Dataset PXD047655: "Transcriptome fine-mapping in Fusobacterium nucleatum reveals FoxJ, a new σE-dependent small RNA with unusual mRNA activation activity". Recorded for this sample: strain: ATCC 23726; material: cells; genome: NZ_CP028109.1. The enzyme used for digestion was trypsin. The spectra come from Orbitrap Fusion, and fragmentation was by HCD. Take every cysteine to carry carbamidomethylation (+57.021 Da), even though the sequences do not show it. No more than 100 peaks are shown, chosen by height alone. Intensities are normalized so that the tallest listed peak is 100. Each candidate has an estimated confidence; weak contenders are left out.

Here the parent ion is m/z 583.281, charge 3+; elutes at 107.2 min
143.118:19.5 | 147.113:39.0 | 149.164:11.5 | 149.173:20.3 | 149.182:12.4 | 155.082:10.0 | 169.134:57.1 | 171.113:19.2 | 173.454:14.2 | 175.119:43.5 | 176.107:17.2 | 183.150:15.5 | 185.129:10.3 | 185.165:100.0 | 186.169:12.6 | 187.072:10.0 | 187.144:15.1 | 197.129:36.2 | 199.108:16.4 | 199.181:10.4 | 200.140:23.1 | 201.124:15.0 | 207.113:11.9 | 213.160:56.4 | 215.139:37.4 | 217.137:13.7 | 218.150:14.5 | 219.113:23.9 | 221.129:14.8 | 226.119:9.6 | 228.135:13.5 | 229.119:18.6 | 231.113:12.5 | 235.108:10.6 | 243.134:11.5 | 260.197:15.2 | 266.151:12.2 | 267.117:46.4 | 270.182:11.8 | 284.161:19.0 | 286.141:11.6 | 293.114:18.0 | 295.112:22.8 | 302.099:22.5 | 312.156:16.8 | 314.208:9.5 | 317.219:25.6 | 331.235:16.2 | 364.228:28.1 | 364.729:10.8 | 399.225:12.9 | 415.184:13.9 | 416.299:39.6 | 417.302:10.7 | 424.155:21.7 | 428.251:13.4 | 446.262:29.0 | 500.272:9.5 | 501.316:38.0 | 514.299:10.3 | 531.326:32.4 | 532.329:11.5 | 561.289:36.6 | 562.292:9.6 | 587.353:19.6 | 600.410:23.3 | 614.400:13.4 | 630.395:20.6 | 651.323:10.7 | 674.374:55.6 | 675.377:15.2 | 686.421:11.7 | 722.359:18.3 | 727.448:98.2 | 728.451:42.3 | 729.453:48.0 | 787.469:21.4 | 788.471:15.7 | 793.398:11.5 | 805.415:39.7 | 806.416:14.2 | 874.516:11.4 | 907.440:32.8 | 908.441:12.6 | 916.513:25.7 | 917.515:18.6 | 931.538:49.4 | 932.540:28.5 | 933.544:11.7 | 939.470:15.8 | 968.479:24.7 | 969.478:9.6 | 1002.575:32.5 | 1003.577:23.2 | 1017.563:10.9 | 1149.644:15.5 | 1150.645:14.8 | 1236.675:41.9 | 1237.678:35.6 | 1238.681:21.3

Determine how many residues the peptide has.
It contains 15 residues.

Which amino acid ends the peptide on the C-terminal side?
Residue: lysine (K).

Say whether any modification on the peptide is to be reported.
No, nothing to report.

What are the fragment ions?
ion	m/z
y1 +K	147.113
y2 +L	260.197
y3 +G	317.219
y4 +E	446.262
y5 +D	561.289
y6 +L	674.374
y7 +M	805.415
y8 +Y	968.479
b2 +MY	295.112
b3 +E	424.155
y4-H2O	428.251
a2	267.117
y5 isotope	562.292
y6 isotope	675.377
y7 isotope	806.416
y8 isotope	969.478

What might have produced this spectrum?
* MYEISGVYMLDEGLK [near certain, 99%]
Likely interfering peptide: VITPVSFAGFPVDLKR/3 at m/z 582.67, with y1 175.119, b2 213.160, b3 314.208, y3 416.299, y4 531.326, y5 630.395, y6 727.448, y7 874.516, y8 931.538, y9 1002.575, y10 1149.644, y11 1236.675